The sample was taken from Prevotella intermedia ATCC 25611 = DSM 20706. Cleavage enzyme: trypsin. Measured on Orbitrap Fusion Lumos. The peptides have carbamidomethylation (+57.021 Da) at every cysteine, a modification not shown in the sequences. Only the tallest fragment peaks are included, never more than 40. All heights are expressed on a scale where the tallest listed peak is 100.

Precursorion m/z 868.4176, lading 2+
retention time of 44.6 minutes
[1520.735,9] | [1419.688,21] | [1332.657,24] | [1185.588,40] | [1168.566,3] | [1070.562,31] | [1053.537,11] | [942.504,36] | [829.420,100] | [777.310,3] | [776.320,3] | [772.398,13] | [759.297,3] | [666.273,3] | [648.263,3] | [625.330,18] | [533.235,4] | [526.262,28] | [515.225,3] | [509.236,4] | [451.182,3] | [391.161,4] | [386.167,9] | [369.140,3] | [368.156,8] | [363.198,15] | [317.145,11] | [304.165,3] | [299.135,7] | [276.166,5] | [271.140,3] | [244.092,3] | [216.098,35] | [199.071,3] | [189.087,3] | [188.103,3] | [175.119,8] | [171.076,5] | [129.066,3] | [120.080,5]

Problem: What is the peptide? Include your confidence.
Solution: TNTSFDQIGFVYSTR
Conf.: 0.99
Other contenders: none

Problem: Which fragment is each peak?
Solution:
y1: 175.119
y2: 276.166
y3: 363.198
y4: 526.262
y5: 625.330
y6: 772.398
y7: 829.420
y8: 942.504
y9: 1070.562
y10: 1185.588
y11: 1332.657
y12: 1419.688
y13: 1520.735
b2: 216.098
b3: 317.145
b6: 666.273
y4-NH3: 509.236
y9-NH3: 1053.537
y10-NH3: 1168.566
b2-NH3: 199.071
b3-H2O: 299.135
b4-H2O: 386.167
b5-H2O: 533.235
b6-H2O: 648.263
b7-H2O: 776.320
b7-NH3: 777.310
a2: 188.103
internal-TS-H2O: 171.076
internal-TS: 189.087
internal-DQ: 244.092
internal-GFV: 304.165
internal-FDQ: 391.161
internal-TSFD: 451.182
Imm-F: 120.080